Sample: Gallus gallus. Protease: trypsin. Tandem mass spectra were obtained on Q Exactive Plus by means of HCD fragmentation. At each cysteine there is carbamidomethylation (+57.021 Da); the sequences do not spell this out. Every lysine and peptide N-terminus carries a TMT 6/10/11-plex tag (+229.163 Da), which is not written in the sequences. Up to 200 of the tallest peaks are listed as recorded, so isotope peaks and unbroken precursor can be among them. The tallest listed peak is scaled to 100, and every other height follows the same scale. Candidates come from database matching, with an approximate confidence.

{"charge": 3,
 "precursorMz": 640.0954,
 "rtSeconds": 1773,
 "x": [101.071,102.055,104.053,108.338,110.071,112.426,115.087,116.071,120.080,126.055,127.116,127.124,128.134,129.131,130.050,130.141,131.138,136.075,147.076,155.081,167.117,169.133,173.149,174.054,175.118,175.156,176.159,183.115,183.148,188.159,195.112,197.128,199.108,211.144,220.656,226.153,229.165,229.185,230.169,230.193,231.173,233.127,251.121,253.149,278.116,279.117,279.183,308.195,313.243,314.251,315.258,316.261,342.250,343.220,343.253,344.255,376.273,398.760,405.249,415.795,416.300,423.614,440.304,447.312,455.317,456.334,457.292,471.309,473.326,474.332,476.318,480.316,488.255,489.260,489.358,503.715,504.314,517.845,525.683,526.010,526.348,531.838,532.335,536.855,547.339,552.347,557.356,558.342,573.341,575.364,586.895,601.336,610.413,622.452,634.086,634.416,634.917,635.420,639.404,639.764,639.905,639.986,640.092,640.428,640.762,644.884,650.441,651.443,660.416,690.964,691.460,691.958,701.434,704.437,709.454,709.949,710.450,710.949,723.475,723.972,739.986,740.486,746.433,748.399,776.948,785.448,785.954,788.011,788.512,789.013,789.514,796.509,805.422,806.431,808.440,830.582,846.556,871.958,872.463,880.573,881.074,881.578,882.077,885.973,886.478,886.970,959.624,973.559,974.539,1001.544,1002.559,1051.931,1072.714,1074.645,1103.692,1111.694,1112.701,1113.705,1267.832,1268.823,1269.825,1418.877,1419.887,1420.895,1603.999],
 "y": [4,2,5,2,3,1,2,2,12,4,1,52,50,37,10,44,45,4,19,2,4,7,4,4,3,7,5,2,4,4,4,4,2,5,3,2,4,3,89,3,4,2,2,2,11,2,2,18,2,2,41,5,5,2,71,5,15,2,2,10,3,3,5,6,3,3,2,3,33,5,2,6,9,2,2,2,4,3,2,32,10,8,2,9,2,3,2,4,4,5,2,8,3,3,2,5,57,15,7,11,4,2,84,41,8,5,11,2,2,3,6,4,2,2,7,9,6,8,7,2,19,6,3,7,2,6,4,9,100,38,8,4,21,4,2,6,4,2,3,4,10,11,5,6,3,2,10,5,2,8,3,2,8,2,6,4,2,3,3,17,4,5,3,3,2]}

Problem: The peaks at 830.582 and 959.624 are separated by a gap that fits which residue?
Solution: The step is 129.042; glutamate (E) has residue mass 129.043 and matches it.

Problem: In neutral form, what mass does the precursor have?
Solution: 1917.264 Da, found by subtracting 1.00728 from the m/z and multiplying the difference by 3.

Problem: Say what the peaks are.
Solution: 376.273 (y1); 473.326 (y2); 830.582 (y3); 415.795 (y3^2+); 959.624 (y4); 480.316 (y4^2+); 1072.714 (y5); 536.855 (y5^2+); 1268.823 (y7); 634.917 (y7^2+); 691.460 (y8^2+); 739.986 (y9^2+); 788.512 (y10^2+); 526.010 (y10^3+); 343.253 (b1); 440.304 (b2); 650.441 (b4); 846.556 (b6); 723.475 (b9^2+); 455.317 (y2-H2O); 471.309 (y4-H2O^2+); 315.258 (a1); 634.086 (parent-H2O^3+); 634.416 (parent-NH3^3+); 640.092 (parent^3+); 167.117 (int. PP-CO); 169.133 (int. PV-CO); 183.148 (int. PL-CO); 195.112 (int. PP); 197.128 (int. PV); 211.144 (int. PL); 308.195 (int. PPL); 405.249 (int. PPLP); 504.314 (int. PPLPV); 796.509 (int. PVIEK); 102.055 (Imm-E); 230.169 (tag ion); 127.124 (reporter); 128.134 (reporter); 129.131 (reporter); 130.141 (reporter); 131.138 (reporter); 231.173 (tag ion 13C); 316.261 (a1 13C); 344.255 (b1 13C); 416.300 (y3^2+ 13C); 474.332 (y2 13C); 526.348 (y10^3+ 13C); 635.420 (y7^2+ 13C); 640.428 (parent^3+ 13C); 640.762 (parent^3+ 13C2); 651.443 (b4 13C); 691.958 (y8^2+ 13C); 723.972 (b9^2+ 13C); 740.486 (y9^2+ 13C); 789.013 (y10^2+ 13C); 789.514 (y10^2+ 13C2); 1269.825 (y7 13C)

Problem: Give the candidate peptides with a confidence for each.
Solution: LPPLPVIEKPK, confident